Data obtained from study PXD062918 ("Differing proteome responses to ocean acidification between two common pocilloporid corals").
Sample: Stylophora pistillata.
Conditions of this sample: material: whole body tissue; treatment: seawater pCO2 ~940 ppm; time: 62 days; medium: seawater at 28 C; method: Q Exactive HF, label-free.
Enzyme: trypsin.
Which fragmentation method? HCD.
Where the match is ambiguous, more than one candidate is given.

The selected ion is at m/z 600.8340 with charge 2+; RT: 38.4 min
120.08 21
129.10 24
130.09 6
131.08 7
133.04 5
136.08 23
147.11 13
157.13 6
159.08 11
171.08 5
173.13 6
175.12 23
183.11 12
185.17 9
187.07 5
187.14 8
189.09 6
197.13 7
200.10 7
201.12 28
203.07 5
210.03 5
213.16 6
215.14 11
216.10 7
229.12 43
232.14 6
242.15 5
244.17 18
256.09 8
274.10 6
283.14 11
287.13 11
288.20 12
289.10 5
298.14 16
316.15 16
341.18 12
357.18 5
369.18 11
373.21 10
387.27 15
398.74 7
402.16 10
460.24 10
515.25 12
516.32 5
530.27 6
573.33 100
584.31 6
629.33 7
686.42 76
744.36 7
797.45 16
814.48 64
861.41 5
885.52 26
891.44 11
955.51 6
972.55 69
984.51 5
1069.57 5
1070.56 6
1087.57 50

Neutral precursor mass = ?
Using (m/z − 1.00728) × 2, the mass is 1199.653 Da.

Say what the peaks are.
175.12: y1, 288.20: y2, 387.27: y3, 516.32: y4, 573.33: y5, 686.42: y6, 814.48: y7, 885.52: y8, 972.55: y9, 1087.57: y10, 229.12: b2, 316.15: b3, 515.25: b5, 797.45: y7-NH3, 398.74: y7-H2O 2+, 955.51: y9-NH3, 1069.57: y10-H2O, 1070.56: y10-NH3, 298.14: b3-H2O, 369.18: b4-H2O, 201.12: a2, 131.08: internal SA-CO, 159.08: internal SA, 185.17: internal VL-CO, 187.07: internal GE, 200.10: internal AQ, 203.07: internal DS, 213.16: internal VL, 242.15: internal QL, 256.09: internal DSA-H2O, 274.10: internal DSA, 287.13: internal SAQ, 402.16: internal DSAQ

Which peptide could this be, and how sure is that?
IDSAQLGEVLR
Confidence: 0.99

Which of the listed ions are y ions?
y1, y2, y3, y4, y5, y6, y7, y8, y9 and y10.

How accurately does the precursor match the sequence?
Error +2.0 ppm vs. calculated m/z 600.8328.

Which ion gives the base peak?
The m/z 573.33 peak is y5, meaning the last 5 residues (GEVLR), charge 1+.